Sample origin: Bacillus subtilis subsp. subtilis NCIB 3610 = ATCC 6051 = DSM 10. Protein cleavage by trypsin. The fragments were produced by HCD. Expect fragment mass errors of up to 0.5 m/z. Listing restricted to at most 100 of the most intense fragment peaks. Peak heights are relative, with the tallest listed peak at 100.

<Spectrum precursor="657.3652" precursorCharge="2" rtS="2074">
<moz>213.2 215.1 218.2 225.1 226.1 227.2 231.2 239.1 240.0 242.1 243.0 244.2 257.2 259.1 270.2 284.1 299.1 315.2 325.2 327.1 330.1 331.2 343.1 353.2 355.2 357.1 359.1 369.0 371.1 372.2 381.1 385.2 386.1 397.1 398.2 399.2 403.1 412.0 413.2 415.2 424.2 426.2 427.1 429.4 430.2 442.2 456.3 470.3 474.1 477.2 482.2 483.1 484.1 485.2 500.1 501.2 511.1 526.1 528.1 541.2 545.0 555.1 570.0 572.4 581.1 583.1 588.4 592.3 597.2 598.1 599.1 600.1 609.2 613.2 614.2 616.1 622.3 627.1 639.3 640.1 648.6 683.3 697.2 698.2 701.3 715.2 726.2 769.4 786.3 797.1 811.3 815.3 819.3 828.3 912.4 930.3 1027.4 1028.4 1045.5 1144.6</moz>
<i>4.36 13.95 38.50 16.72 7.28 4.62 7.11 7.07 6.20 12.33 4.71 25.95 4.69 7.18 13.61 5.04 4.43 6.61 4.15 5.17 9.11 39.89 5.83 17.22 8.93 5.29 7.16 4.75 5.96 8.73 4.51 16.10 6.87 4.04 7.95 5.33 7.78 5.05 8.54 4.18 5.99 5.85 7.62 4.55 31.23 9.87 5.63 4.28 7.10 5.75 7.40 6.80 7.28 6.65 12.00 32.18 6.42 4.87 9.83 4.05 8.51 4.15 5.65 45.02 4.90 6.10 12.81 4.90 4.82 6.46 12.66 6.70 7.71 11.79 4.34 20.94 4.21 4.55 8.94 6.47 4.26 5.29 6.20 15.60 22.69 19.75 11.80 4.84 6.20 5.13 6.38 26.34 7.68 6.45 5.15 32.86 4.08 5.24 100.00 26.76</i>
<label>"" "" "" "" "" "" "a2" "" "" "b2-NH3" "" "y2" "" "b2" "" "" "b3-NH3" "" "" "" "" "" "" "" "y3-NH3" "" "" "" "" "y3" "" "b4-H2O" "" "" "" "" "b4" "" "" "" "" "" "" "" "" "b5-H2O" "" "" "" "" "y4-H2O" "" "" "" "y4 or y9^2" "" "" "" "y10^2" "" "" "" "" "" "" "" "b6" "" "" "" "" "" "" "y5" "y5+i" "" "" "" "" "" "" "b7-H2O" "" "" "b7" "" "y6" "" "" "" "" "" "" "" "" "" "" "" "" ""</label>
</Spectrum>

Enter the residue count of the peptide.
12 residues in total.

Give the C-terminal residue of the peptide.
K = lysine.

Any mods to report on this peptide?
Yep: cyclisation to pyroglutamate on the N-terminus.

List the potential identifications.
* (pyro)-QFGSGQIIQKPK - near certain, 99%